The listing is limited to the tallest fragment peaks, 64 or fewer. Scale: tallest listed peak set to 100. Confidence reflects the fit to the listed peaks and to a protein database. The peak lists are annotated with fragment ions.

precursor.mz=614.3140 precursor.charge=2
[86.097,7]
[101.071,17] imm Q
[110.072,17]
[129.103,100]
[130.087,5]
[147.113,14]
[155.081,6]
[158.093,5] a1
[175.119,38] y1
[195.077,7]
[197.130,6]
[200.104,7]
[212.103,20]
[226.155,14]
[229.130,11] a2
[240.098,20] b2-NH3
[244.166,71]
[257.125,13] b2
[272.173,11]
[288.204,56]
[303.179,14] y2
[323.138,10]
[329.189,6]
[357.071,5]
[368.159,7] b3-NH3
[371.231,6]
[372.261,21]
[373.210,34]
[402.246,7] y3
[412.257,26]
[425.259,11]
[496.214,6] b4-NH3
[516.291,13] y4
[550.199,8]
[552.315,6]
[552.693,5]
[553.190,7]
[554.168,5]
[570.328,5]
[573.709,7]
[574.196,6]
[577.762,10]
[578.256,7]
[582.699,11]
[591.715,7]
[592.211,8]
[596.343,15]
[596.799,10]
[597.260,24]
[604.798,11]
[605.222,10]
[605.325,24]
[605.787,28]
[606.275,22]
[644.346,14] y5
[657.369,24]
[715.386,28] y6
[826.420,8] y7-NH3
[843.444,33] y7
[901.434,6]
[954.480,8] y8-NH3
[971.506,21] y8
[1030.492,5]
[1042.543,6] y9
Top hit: [Carbamidomethyl]-QAQQAQNVQR
Probability correct: 75%
Measured neutral mass: 1226.613 Da

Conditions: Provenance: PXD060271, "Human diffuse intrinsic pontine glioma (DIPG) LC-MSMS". The origin of the sample is Homo sapiens. Protease: trypsin. How were the spectra acquired? On Q Exactive HF, using HCD.